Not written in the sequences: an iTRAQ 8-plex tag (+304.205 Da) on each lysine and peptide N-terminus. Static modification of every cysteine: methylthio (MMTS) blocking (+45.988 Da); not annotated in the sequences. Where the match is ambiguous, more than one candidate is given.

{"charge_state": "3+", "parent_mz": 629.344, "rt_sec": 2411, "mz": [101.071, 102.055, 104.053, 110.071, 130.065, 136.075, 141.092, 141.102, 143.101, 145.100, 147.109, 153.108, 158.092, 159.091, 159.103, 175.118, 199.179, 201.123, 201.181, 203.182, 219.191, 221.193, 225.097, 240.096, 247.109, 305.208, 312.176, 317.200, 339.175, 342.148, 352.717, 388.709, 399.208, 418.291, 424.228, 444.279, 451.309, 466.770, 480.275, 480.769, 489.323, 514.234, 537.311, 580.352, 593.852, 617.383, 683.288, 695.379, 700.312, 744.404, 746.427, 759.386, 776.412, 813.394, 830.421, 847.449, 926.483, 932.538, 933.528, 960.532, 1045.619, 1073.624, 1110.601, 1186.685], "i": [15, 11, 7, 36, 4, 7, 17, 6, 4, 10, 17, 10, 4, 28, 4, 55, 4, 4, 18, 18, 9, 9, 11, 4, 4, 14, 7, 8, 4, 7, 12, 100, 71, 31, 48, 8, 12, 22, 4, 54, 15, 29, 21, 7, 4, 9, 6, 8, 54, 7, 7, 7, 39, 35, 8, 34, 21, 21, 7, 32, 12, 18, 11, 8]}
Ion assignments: 388.709: b4^2, 399.208: y3, 175.118: y1, 480.769: b6^2, 700.312: y5, 424.228: b5^2, 776.412: b4, 110.071: imm(H), 813.394: y6, 847.449: b5, 960.532: b6, 514.234: y4, 159.091: imm(W), 932.538: a6, 537.311: b7^2, 926.483: y7, 1073.624: b7, 305.208: cleaved tag, 1045.619: a7, 102.055: imm(E), 1110.601: y9, 225.097: internal SH, 830.421: b5-NH3, 1186.685: b8, 759.386: b4-NH3, 342.148: y5-NH3^2, 312.176: y2, 744.404: b10^2, 683.288: y5-NH3, 158.092: y1-NH3, 593.852: b8^2
Ranked matches:
#1 RAEDALLLWN(+0.98)SHR (prob. 0.99)
PTMs: deamidation on N10 | Share of listed intensity explained: 71% | Backbone bonds with an ion: 9 of 12 | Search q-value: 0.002 | Precursor neutral mass: 1885.010 Da | Residues the ladder does not order: R1-D4

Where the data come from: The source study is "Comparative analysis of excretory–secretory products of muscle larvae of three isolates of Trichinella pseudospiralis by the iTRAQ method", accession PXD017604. The analysed material came from Trichinella pseudospiralis. Sample details: material: excretory-secretory products of muscle larvae; time: muscle larva stage; isolates mixed: USA, Australia, Russia (2 channels each). Protease for the digest: trypsin. The spectra were recorded on Q Exactive.